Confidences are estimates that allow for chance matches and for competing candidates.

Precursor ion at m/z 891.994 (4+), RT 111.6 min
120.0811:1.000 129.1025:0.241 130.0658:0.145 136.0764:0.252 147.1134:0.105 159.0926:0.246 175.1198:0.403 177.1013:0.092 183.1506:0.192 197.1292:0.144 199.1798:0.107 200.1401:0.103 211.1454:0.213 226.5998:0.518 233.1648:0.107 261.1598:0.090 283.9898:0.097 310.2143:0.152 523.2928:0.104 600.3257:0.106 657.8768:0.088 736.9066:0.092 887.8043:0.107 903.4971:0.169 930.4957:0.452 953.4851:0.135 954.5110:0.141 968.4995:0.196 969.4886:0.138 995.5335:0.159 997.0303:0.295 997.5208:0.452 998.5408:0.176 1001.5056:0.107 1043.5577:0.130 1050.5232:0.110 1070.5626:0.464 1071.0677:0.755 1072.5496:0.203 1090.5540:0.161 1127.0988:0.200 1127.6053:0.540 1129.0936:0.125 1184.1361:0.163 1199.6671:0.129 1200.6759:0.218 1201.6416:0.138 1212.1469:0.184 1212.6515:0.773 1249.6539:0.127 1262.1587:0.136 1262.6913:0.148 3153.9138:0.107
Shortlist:
#1 LPVISSGFELVGILFSTWFTYRYLLFKPDR, very likely
Modified residues: none
Formula: C175H258N38O42
Matched intensity: 44%
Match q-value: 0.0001
Ions assigned: imm(F) 120.0811, imm(Y) 136.0764, imm(W) 159.0926, y1 175.1198, a2 183.1506, b2 211.1454, b3 310.2143, b9 930.4957, y14(2+) 953.4851, y15(2+) 997.0303, b10 1043.5577, y16(2+) 1070.5626, y16(2+) M+1 1071.0677, y17(2+) 1127.0988, b12 1199.6671, y19(2+) 1212.1469

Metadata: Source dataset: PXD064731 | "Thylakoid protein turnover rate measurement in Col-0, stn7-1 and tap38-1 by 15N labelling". The sample material stems from Arabidopsis thaliana. The study asks how state transitions affect thylakoid protein turnover in Arabidopsis. In vivo 15N labelling was used to measure turnover rates in wild type Col-0 and in stn7-1 and tap38-1 knockout mutants, which are locked in State I and State II respectively. Only two wild-type runs, at labelling time points T0 and T1, are present here. Recorded for this sample: strain: Col-0; genotype: wild type; treatment: 15N metabolic labelling. enzyme=trypsin. Run on Orbitrap Exploris 240, fragmented with HCD.